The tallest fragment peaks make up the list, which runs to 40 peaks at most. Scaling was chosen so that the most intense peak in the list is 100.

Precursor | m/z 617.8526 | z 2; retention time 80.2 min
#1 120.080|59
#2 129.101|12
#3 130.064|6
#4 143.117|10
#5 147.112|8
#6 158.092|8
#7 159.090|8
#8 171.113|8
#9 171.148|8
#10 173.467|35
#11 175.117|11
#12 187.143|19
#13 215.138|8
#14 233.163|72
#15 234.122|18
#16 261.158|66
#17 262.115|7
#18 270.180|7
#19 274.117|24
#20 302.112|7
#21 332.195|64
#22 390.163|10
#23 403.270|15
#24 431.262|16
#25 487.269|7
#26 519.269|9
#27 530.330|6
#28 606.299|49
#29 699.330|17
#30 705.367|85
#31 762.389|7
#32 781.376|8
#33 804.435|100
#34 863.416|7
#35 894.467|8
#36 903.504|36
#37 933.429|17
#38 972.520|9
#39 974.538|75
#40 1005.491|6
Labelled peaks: y_1 175.117; y_4 519.269; y_5 606.299; y_6 705.367; y_7 804.435; y_8 903.504; y_9 974.538; b_2 261.158; b_3 332.195; b_4 431.262; b_5 530.330; y_1-NH3 158.092; a_2 233.163; a_4 403.270; internal AV-CO 143.117; internal AV 171.113; internal AVV 270.180; imm(F) 120.080
Ranking: {"FLAVVVSALC[+57.0215]R": "99%"}
Formula: C56H95N15O14S | Calculated mass: 1233.6904 Da | Share of listed intensity explained: 73% | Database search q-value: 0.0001

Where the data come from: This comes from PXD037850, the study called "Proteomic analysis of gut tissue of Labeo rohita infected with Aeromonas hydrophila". Sample: Labeo rohita. Sample conditions: material: intestine tissue; treatment: vehicle (PBS injection); time: 48 hours post infection. The digestion used trypsin. Which instrument and fragmentation? Orbitrap Fusion and HCD.